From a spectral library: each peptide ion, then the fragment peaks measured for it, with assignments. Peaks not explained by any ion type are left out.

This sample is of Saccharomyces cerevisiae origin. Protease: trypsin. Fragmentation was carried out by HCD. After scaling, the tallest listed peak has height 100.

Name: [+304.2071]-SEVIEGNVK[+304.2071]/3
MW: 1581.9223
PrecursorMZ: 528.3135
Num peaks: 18
305.214 7 tag ion
392.244 30 b1+
451.320 91 y1+
493.293 3 a2+
521.289 39 b2+
550.388 15 y2+
592.362 10 a3+
620.357 100 b3+
664.431 6 y3+
704.425 9 y4-NH3+
705.445 3 a4+
721.453 12 y4+
733.441 37 b4+
833.468 7 y5-NH3+
850.495 5 y5+
862.483 10 b5+
919.505 8 b6+
1033.546 9 b7+
Confidence: very strong, 99%

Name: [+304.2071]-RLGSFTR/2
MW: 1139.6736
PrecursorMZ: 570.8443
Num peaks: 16
112.087 1 imm(R-NH3)
120.081 1 imm(F)
157.108 2 y1-H2O+
158.092 2 y1-NH3+
175.119 18 y1+
276.167 1 y2+
305.214 2 tag ion
461.316 3 b1+
483.790 2 b6++
561.840 17 parent-H2O++
562.331 100 parent-NH3++
567.290 2 y5+
680.373 7 y6+
701.427 2 b4-NH3+
848.495 3 b5-NH3+
948.559 2 b6-H2O+
Confidence: strong, 90%

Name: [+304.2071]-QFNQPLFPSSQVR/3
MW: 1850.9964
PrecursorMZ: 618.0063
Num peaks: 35
120.081 47 imm(F)
175.119 13 y1+
183.149 24 int PL-CO
185.092 3 int PS
211.144 18 int PL
216.098 3 int SQ
243.108 5 int NQ
262.118 13 int FN
305.214 8 tag ion
337.185 12 y6++
358.212 3 int PLF
400.183 7 int PSSQ
405.278 7 a1+
410.719 2 y7++
433.273 80 b1+
489.278 6 y4+
499.251 3 int PSSQV
552.346 5 a2+
563.316 4 b2-NH3+
576.310 16 y5+
580.341 28 b2+
655.351 4 y6-H2O+
656.337 7 y6-NH3+
666.389 4 a3+
673.362 100 y6+
694.384 34 b3+
794.448 9 a4+
803.411 3 y7-NH3+
805.416 9 b4-NH3+
820.430 46 y7+
822.442 49 b4+
933.513 13 y8+
934.517 15 y8+ isotope
1013.549 3 y9-NH3+
1030.566 42 y9+
Confidence: very strong, 99%

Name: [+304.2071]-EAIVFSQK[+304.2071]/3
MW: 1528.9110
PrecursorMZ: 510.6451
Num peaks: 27
120.080 63 imm(F)
207.112 6 int FS-CO
216.097 5 int SQ
226.163 4 y1++
235.107 4 int FS
281.679 7 y2-NH3++
305.214 8 tag ion
325.195 4 y3-NH3++
333.708 2 y3++
406.262 2 a1+
434.257 14 b1+
451.320 63 y1+
477.299 5 a2+
505.294 58 b2+
561.368 2 y2-H2O+
562.352 16 y2-NH3+
579.379 15 y2+
590.383 14 a3+
618.378 100 b3+
648.400 3 y3-H2O+
649.386 3 y3-NH3+
666.410 29 y3+
689.452 5 a4+
717.446 70 b4+
795.469 3 y4-H2O+
813.479 13 y4+
864.515 4 b5+
Confidence: very strong, 99%